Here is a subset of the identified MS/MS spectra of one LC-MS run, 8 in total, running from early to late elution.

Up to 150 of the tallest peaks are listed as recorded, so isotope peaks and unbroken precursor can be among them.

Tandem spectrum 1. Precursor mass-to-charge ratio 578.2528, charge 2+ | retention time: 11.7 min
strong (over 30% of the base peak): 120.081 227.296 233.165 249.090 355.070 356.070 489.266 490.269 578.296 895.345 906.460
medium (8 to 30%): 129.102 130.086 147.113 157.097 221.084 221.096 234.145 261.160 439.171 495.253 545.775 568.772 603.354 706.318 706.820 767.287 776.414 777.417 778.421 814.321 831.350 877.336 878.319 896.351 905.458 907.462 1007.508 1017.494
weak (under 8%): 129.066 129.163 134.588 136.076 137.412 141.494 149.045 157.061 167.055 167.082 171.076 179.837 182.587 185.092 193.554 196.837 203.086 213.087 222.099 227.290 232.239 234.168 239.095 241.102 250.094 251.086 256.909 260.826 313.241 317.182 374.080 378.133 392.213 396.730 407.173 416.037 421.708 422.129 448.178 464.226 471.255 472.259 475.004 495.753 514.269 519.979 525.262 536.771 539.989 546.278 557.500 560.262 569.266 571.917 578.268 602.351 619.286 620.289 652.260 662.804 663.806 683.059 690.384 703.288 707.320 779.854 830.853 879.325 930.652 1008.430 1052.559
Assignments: 147.113 [y1 +K], 652.260 [y5], 767.287 [y6 +D], 895.345 [y7 +Q], 448.178 [y7++], 1008.430 [y8 +I], 261.160 [b2 +FI], 129.102 [y1-H2O], 130.086 [y1-NH3], 703.288 [y6-CH4SO], 831.350 [y7-CH4SO], 877.336 [y7-H2O], 878.319 [y7-NH3], 439.171 [y7-H2O++], 233.165 [a2], 120.081 [F immonium], 234.168 [a2 13C], 879.325 [y7-NH3 13C], 896.351 [y7 13C]
Best match: FIQDDNM[Oxidation]EK
How sure: 99%
Lower-ranked matches: none
Cleavages seen: 5 of 8
Probable co-eluting peptide: M[Oxidation]TESSLPSASK, 2+, precursor 577.27. Ions: 234.145 [y2], 249.090 [b2], 378.133 [b3], 392.213 [y4], 489.266 [y5], 602.351 [y6], 776.414 [y8], 905.458 [y9]

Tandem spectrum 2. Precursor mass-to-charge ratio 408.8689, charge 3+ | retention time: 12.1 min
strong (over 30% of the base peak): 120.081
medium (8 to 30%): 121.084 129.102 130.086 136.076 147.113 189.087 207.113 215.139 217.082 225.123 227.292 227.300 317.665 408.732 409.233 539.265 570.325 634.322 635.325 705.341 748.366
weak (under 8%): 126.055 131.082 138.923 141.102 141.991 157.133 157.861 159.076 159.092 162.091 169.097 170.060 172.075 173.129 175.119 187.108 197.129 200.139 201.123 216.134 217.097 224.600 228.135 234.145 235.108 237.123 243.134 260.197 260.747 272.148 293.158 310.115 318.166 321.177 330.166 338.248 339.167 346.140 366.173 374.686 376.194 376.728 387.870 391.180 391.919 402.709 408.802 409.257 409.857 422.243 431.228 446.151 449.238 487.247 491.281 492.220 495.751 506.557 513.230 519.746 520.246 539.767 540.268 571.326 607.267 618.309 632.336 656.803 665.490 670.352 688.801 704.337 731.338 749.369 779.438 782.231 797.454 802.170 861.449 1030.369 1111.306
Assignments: 147.113 [y1 +K], 422.243 [y3 +M[Oxidation]K], 634.322 [y5 +PD], 317.665 [y5++], 748.366 [y6 +N], 374.686 [y6++], 861.449 [y7 +I], 431.228 [y7++], 495.751 [y8++ +E], 539.265 [y9++ +S], 235.108 [b2 +FS], 129.102 [y1-H2O], 130.086 [y1-NH3], 520.246 [y4-NH3], 570.325 [y5-CH4SO], 731.338 [y6-NH3], 366.173 [y6-NH3++], 797.454 [y7-CH4SO], 217.097 [b2-H2O], 346.140 [b3-H2O], 207.113 [a2], 189.087 [internal SE-CO], 200.139 [internal IN-CO], 215.139 [internal EI-CO], 217.082 [internal SE], 225.123 [internal EI-H2O], 228.135 [internal IN], 243.134 [internal EI], 330.166 [internal SEI], 120.081 [F immonium], 121.084 [F immonium 13C], 318.166 [y5++ 13C], 539.767 [y9++ 13C], 540.268 [y9++ 13C2], 571.326 [y5-CH4SO 13C], 635.325 [y5 13C], 749.369 [y6 13C]
Best match: FSEINPDM[Oxidation]KK
How sure: 99%
Lower-ranked matches: none
Cleavages seen: 7 of 9

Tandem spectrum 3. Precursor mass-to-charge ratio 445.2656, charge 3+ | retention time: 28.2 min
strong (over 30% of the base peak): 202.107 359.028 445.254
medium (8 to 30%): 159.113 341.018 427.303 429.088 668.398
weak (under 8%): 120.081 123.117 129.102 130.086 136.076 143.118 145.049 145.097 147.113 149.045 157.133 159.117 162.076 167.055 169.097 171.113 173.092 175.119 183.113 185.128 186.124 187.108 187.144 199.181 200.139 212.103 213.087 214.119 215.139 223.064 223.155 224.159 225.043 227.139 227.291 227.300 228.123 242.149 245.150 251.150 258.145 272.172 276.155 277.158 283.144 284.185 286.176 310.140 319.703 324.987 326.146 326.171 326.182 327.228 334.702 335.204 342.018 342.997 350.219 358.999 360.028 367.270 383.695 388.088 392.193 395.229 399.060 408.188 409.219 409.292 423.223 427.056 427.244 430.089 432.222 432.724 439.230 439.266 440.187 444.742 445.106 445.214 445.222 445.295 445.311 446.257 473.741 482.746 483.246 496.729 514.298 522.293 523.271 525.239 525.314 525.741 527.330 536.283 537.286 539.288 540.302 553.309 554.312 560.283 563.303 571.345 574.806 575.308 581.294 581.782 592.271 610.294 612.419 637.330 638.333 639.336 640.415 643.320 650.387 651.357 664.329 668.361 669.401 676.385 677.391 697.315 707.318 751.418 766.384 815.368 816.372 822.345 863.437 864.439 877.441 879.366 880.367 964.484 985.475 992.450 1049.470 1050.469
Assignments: 147.113 [y1 +K], 571.345 [y5], 286.176 [y5++], 668.398 [y6 +P], 334.702 [y6++], 439.266 [b4], 553.309 [b5 +N], 277.158 [b5++], 129.102 [y1-H2O], 130.086 [y1-NH3], 650.387 [y6-H2O], 536.283 [b5-NH3], 525.314 [a5], 335.204 [y6++ 13C], 537.286 [b5-NH3 13C], 554.312 [b5 13C], 669.401 [y6 13C]
Best match: KVPNNIPPDIVK
How sure: 90%
Lower-ranked matches: none
Cleavages seen: 5 of 11

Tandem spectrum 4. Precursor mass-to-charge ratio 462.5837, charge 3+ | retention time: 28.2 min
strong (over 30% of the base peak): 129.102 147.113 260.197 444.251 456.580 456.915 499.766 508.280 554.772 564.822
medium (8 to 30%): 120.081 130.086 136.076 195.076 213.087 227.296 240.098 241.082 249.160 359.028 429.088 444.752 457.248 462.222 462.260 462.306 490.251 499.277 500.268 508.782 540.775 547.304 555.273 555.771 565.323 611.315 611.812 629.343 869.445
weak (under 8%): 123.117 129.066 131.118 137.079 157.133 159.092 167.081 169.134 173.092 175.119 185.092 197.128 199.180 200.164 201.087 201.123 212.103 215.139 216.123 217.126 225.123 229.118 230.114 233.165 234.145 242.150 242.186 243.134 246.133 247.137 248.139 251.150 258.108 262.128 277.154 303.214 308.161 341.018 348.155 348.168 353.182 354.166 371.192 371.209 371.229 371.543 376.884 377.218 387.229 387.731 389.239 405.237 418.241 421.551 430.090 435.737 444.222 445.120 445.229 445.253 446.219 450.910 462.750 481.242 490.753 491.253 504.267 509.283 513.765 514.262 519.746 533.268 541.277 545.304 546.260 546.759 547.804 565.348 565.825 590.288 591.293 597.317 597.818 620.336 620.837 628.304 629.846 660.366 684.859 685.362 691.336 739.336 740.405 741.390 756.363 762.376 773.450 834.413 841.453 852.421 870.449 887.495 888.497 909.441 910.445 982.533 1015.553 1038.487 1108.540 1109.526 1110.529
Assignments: 147.113 [y1 +K], 260.197 [y2 +I], 389.239 [y3 +E], 504.267 [y4 +D], 660.366 [y5 +R], 773.450 [y6 +L], 387.229 [y6++], 887.495 [y7 +N], 444.251 [y7++], 1015.553 [y8 +Q], 508.280 [y8++], 564.822 [y9++ +L], 376.884 [y9+++], 629.343 [y10++ +E], 258.108 [b2 +QE], 371.192 [b3 +L], 129.102 [y1-H2O], 130.086 [y1-NH3], 242.186 [y2-H2O], 371.229 [y3-H2O], 435.737 [y7-NH3++], 499.277 [y8-H2O++], 499.766 [y8-NH3++], 620.336 [y10-H2O++], 240.098 [b2-H2O], 241.082 [b2-NH3], 353.182 [b3-H2O], 354.166 [b3-NH3], 481.242 [b4-H2O], 490.251 [b8-H2O++], 1108.540 [b9-H2O], 1109.526 [b9-NH3], 554.772 [b9-H2O++], 611.315 [b10-H2O++], 230.114 [a2], 456.580 [precursor-H2O+++], 215.139 [internal EL-CO], 225.123 [internal EL-H2O], 242.150 [internal LQ], 243.134 [internal EL], 514.262 [internal LRDE], 377.218 [y9+++ 13C], 387.731 [y6++ 13C], 444.752 [y7++ 13C], 445.253 [y7++ 13C2], 456.915 [precursor-H2O+++ 13C], 457.248 [precursor-H2O+++ 13C2], 490.753 [b8-H2O++ 13C], 491.253 [b8-H2O++ 13C2], 500.268 [y8-NH3++ 13C], 508.782 [y8++ 13C], 509.283 [y8++ 13C2], 555.273 [b9-H2O++ 13C], 555.771 [b9-H2O++ 13C2], 565.323 [y9++ 13C], 565.825 [y9++ 13C2], 611.812 [b10-H2O++ 13C], 620.837 [y10-H2O++ 13C], 629.846 [y10++ 13C], 888.497 [y7 13C], 1110.529 [b9-NH3 13C]
Best match: QELQNLRDEIK
How sure: 99%
Lower-ranked matches: none
Cleavages seen: 10 of 10

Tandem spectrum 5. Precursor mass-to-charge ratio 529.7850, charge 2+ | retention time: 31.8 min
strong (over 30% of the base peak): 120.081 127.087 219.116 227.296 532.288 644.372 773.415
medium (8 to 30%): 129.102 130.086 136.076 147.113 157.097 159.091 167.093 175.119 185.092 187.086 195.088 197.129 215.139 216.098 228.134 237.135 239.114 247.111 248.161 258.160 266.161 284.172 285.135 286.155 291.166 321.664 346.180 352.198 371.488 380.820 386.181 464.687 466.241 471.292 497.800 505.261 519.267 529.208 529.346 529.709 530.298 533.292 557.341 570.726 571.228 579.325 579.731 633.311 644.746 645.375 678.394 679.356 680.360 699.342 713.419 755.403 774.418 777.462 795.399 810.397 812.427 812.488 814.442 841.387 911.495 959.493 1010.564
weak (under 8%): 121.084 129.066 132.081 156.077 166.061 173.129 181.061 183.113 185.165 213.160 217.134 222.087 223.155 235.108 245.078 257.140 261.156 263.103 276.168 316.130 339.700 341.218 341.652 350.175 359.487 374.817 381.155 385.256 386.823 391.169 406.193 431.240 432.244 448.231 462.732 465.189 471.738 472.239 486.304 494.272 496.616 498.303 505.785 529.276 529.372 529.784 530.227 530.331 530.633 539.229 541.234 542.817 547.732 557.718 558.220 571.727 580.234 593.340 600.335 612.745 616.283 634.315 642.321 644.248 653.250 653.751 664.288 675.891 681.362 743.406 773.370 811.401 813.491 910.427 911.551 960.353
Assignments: 175.119 [y1 +R], 385.256 [y3 +PL], 486.304 [y4 +T], 557.341 [y5 +A], 644.372 [y6 +S], 773.415 [y7 +E], 959.493 [y8 +W], 286.155 [b2 +VW], 755.403 [y7-H2O], 471.738 [y8-NH3++], 258.160 [a2], 529.784 [precursor++], 159.091 [W immonium], 472.239 [y8-NH3++ 13C], 645.375 [y6 13C], 774.418 [y7 13C]
Best match: VWESATPLR
How sure: 99%
Lower-ranked matches: none
Cleavages seen: 7 of 8
Probable co-eluting peptide: PSQM[Oxidation]EHAMETM[Oxidation]MFTFHK, 4+, precursor 529.48. Ions: 147.113 [y1], 185.092 [b2], 284.172 [y2], 431.240 [y3], 532.288 [y4], 679.356 [y5], 810.397 [y6]

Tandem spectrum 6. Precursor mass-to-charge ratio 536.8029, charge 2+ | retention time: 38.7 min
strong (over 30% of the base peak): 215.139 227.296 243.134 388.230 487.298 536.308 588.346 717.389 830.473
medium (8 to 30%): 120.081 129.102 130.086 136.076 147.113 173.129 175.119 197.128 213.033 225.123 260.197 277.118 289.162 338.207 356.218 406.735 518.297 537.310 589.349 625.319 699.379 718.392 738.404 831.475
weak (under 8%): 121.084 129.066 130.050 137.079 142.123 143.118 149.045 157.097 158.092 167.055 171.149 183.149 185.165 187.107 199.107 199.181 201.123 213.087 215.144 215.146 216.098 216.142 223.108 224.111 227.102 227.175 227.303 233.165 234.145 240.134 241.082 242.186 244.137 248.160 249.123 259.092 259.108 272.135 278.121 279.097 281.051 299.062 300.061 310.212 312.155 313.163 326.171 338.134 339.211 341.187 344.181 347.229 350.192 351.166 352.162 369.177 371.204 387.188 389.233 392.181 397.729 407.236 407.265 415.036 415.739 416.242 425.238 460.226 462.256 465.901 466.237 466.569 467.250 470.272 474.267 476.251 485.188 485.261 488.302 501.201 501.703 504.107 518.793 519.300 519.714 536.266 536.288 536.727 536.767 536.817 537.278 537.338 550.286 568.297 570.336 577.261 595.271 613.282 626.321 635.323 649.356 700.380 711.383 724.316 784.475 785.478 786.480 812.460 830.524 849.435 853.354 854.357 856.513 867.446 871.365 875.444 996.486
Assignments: 175.119 [y1 +R], 289.162 [y2 +N], 388.230 [y3 +V], 487.298 [y4 +V], 588.346 [y5 +T], 717.389 [y6 +E], 830.473 [y7 +L], 415.739 [y7++], 243.134 [b2 +EL], 356.218 [b3 +L], 485.261 [b4 +E], 158.092 [y1-NH3], 272.135 [y2-NH3], 371.204 [y3-NH3], 470.272 [y4-NH3], 570.336 [y5-H2O], 699.379 [y6-H2O], 350.192 [y6-H2O++], 812.460 [y7-H2O], 406.735 [y7-H2O++], 225.123 [b2-H2O], 338.207 [b3-H2O], 467.250 [b4-H2O], 568.297 [b5-H2O], 215.139 [a2], 173.129 [internal TV-CO], 199.181 [internal LL-CO], 201.123 [internal TV], 227.175 [internal LL], 326.171 [internal LET-H2O], 344.181 [internal LET], 244.137 [b2 13C], 339.211 [b3-H2O 13C], 389.233 [y3 13C], 407.236 [y7-H2O++ 13C], 488.302 [y4 13C], 589.349 [y5 13C], 700.380 [y6-H2O 13C], 718.392 [y6 13C], 831.475 [y7 13C]
Best match: ELLETVVNR
How sure: 99%
Lower-ranked matches: none
Cleavages seen: 7 of 8

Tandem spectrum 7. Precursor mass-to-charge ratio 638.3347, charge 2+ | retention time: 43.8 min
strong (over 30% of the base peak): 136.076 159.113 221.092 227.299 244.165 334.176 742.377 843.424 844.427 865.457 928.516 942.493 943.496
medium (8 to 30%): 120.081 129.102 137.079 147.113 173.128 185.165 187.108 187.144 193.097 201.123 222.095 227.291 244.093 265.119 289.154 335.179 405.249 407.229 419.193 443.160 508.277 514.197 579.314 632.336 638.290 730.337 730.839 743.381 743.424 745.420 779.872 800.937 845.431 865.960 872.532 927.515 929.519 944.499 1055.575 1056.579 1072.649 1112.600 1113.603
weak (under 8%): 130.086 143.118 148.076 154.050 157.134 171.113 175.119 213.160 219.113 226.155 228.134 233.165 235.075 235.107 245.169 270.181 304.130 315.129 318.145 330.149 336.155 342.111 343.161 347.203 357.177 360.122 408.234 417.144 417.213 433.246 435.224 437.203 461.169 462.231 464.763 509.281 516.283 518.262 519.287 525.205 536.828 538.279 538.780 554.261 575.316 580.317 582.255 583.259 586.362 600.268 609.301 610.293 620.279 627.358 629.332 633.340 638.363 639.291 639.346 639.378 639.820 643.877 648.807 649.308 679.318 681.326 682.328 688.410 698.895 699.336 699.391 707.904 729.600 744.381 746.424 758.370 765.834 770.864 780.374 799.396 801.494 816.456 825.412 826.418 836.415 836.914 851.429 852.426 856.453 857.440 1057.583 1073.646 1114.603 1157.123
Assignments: 147.113 [y1 +K], 244.165 [y2 +P], 407.229 [y3 +Y], 508.277 [y4 +T], 579.314 [y5 +A], 742.377 [y6 +Y], 843.424 [y7 +T], 942.493 [y8 +V], 1055.575 [y9 +L], 1112.600 [y10 +G], 221.092 [b2 +YG], 334.176 [b3 +L], 433.246 [b4 +V], 129.102 [y1-H2O], 130.086 [y1-NH3], 226.155 [y2-H2O], 825.412 [y7-H2O], 519.287 [y9-H2O++], 516.283 [b5-H2O], 851.429 [b8-H2O], 193.097 [a2], 405.249 [a4], 629.332 [precursor-H2O++], 143.118 [internal GL-CO], 171.113 [internal GL], 173.128 [internal VT-CO], 185.165 [internal LV-CO], 201.123 [internal VT], 213.160 [internal LV], 235.107 [internal YA], 265.119 [internal TY], 270.181 [internal GLV], 318.145 [internal TYA-H2O], 336.155 [internal TYA], 435.224 [internal VTYA], 437.203 [internal TYAT], 136.076 [Y immonium], 137.079 [Y immonium 13C], 222.095 [b2 13C], 245.169 [y2 13C], 335.179 [b3 13C], 408.234 [y3 13C], 509.281 [y4 13C], 580.317 [y5 13C], 743.381 [y6 13C], 744.381 [y6 13C2], 826.418 [y7-H2O 13C], 844.427 [y7 13C], 845.431 [y7 13C2], 852.426 [b8-H2O 13C], 943.496 [y8 13C], 944.499 [y8 13C2], 1056.579 [y9 13C], 1057.583 [y9 13C2], 1113.603 [y10 13C], 1114.603 [y10 13C2]
Best match: YGLVTYATYPK
How sure: 99%
Lower-ranked matches: none
Cleavages seen: 10 of 10

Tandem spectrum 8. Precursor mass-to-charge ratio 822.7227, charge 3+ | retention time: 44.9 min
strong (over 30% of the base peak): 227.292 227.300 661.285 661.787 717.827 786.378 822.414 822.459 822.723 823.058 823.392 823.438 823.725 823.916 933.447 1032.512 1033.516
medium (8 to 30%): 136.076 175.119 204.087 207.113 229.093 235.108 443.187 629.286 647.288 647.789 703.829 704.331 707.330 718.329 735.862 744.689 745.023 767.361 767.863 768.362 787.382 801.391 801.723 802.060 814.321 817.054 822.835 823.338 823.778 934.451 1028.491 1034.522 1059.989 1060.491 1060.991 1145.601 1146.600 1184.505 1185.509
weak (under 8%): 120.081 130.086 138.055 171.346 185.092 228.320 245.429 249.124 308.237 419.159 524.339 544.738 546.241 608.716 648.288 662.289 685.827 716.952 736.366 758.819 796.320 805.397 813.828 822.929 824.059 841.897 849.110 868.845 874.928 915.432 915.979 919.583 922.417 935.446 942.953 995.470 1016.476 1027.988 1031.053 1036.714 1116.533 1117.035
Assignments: 175.119 [y1 +R], 786.378 [y6], 933.447 [y7 +F], 1032.512 [y8 +V], 1145.601 [y9 +I], 942.953 [y15++], 1016.476 [y16++ +M[Oxidation]], 1059.989 [y17++ +S], 1116.533 [y18++ +I], 744.689 [y18+++], 235.108 [b2 +AY], 1184.505 [b10], 661.285 [b11++ +H], 717.827 [b12++ +I], 767.361 [b13++ +V], 915.432 [y7-H2O], 1027.988 [y17-CH4SO++], 207.113 [a2], 801.391 [precursor-CH4SO+++], 817.054 [precursor-NH3+++], 822.723 [precursor+++], 120.081 [F immonium], 136.076 [Y immonium], 661.787 [b11++ 13C], 662.289 [b11++ 13C2], 718.329 [b12++ 13C], 745.023 [y18+++ 13C], 767.863 [b13++ 13C], 768.362 [b13++ 13C2], 787.382 [y6 13C], 801.723 [precursor-CH4SO+++ 13C], 802.060 [precursor-CH4SO+++ 13C2], 823.058 [precursor+++ 13C], 823.392 [precursor+++ 13C2], 823.725 [precursor+++ 13C3], 934.451 [y7 13C], 935.446 [y7 13C2], 1028.491 [y17-CH4SO++ 13C], 1033.516 [y8 13C], 1034.522 [y8 13C2], 1060.491 [y17++ 13C], 1060.991 [y17++ 13C2], 1117.035 [y18++ 13C], 1146.600 [y9 13C], 1185.509 [b10 13C]
Best match: AYISM[Oxidation]HSYSQHIVFPYSYTR
How sure: 99%
Lower-ranked matches: none
Cleavages seen: 10 of 19

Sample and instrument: Species of origin: Homo sapiens. The digest was prepared with trypsin. Spectra from Orbitrap Exploris 480, fragmentation method HCD.